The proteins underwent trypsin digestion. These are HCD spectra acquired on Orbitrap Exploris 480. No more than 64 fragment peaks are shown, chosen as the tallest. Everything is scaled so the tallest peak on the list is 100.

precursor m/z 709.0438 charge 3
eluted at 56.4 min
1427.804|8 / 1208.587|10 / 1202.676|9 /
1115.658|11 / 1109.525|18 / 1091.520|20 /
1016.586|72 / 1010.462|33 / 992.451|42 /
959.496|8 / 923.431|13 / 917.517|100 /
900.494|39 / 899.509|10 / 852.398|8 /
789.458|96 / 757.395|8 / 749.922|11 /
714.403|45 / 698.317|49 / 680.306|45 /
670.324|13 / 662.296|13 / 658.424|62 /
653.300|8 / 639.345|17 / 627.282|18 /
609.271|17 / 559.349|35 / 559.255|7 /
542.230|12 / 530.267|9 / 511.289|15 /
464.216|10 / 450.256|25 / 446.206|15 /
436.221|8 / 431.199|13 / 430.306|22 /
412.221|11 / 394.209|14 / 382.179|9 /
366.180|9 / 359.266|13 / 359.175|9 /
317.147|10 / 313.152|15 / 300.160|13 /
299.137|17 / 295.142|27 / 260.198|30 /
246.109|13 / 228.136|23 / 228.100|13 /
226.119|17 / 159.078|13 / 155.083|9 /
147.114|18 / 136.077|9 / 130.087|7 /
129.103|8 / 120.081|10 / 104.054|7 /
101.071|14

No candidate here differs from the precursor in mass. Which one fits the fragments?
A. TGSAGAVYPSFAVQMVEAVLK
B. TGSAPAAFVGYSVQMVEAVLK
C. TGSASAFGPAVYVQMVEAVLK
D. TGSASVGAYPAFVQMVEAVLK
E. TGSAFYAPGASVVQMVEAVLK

Candidate E. Matched b and y fragment ions: 14 for A, 14 for B, 14 for C, 14 for D and 24 for E.

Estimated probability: 99%
Annotated peaks:
m/z 147.114: y1
m/z 260.198: y2
m/z 359.266: y3
m/z 430.306: y4
m/z 559.349: y5
m/z 658.424: y6
m/z 789.458: y7
m/z 917.517: y8
m/z 1016.586: y9
m/z 1115.658: y10
m/z 1202.676: y11
m/z 1427.804: y14
m/z 714.403: y14++
m/z 749.922: y15++
m/z 159.078: b2
m/z 246.109: b3
m/z 317.147: b4
m/z 464.216: b5
m/z 627.282: b6
m/z 698.317: b7
m/z 852.398: b9
m/z 923.431: b10
m/z 1010.462: b11
m/z 1109.525: b12
m/z 129.103: y1-H2O
m/z 130.087: y1-NH3
m/z 899.509: y8-H2O
m/z 900.494: y8-NH3
m/z 450.256: y8-H2O++
m/z 228.100: b3-H2O
m/z 299.137: b4-H2O
m/z 446.206: b5-H2O
m/z 609.271: b6-H2O
m/z 680.306: b7-H2O
m/z 992.451: b11-H2O
m/z 1091.520: b12-H2O
m/z 436.221: a5
m/z 670.324: a7
m/z 155.083: int(PG)
m/z 226.119: int(APG)
m/z 228.136: int(VQ)
m/z 313.152: int(PGAS)
m/z 359.175: int(VQM)
m/z 382.179: int(AFY)
m/z 412.221: int(PGASV)
m/z 431.199: int(MVEA)
m/z 511.289: int(PGASVV)
m/z 101.071: Q immonium
m/z 104.054: M immonium
m/z 120.081: F immonium
m/z 136.077: Y immonium